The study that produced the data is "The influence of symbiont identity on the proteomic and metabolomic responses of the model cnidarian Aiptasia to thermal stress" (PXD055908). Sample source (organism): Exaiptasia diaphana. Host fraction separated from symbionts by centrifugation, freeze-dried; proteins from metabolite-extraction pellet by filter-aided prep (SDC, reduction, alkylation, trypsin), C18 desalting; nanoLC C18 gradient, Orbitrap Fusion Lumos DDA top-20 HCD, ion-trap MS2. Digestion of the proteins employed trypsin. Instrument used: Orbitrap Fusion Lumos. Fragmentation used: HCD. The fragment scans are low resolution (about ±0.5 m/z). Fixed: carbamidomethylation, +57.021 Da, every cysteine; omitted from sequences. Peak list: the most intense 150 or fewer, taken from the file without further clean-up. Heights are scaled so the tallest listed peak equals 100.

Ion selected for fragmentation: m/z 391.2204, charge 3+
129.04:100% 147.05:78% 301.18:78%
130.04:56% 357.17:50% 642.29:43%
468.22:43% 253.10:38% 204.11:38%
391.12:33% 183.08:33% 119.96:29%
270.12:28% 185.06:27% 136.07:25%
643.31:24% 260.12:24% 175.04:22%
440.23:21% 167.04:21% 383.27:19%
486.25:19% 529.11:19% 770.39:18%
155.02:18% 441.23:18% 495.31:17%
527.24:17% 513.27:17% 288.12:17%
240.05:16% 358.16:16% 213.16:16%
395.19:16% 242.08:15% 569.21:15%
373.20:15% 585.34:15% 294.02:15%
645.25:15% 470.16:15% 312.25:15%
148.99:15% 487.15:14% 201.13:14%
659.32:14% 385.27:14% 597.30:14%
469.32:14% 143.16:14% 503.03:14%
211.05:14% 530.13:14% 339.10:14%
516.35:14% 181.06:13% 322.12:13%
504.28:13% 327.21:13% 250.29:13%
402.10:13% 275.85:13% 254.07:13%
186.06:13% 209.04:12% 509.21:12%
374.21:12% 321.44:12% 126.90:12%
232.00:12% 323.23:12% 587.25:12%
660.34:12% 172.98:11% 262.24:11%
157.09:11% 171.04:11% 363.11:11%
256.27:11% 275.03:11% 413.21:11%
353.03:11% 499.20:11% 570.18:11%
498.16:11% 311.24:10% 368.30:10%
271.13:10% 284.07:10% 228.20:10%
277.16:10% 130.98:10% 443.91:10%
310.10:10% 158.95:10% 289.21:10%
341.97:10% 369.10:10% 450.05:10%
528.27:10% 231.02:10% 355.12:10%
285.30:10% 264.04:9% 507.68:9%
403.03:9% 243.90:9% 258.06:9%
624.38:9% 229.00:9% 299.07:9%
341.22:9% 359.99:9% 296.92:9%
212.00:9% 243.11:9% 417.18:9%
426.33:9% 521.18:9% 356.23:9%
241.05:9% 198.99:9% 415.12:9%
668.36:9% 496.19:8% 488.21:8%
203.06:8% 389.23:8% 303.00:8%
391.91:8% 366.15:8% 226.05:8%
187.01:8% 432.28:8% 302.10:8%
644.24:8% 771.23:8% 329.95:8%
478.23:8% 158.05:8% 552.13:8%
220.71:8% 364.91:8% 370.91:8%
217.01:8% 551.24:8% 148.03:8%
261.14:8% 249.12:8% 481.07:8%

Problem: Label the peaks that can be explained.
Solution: y(1) +K 147.05; y(2) +G 204.11; y(3) +P 301.18; y(4) +T 402.10; y(6) +DQ 645.25; y(8)++ +GS 395.19; b(2) +IR 270.12; b(3) +L 383.27; b(4) +G 440.23; b(4)++ 220.71; b(5) +S 527.24; b(6) +D 642.29; b(7) +Q 770.39; y(1)-H2O 129.04; b(2)-NH3 253.10; b(7) isotope 771.23

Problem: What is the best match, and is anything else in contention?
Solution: IRLGSDQTPGK
Probability: 99%

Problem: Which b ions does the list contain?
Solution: b2, b3, b4, b5, b6 and b7.

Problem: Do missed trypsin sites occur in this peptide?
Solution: 1, located after R2.